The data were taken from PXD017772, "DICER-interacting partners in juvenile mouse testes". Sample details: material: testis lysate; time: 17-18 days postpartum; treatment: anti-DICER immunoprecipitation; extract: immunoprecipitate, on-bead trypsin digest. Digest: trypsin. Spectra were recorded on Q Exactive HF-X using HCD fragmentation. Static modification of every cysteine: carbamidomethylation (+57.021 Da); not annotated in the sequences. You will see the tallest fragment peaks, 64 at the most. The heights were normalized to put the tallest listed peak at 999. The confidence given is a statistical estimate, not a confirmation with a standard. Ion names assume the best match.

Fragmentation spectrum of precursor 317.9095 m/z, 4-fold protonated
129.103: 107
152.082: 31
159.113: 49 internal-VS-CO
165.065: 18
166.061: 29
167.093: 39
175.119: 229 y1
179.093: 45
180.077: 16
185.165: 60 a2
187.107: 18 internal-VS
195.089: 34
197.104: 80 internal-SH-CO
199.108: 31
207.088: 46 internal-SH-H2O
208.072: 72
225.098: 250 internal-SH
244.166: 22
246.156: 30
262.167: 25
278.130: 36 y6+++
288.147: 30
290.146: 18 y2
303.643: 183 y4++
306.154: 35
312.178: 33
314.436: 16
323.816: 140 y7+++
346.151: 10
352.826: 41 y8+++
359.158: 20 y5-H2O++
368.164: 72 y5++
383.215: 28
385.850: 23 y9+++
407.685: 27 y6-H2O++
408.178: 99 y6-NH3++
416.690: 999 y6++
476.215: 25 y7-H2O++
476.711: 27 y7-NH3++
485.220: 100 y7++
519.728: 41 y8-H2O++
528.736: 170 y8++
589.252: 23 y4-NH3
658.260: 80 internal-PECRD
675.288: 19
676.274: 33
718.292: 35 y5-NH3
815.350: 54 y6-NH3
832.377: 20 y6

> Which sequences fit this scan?
#1 LVSHPECRDR - confident

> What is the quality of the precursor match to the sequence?
The theoretical value, m/z 317.9096, yields a relative error of -0.2 ppm.

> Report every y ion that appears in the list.
y1, y2, y4, y5, y6, y7, y8 and y9.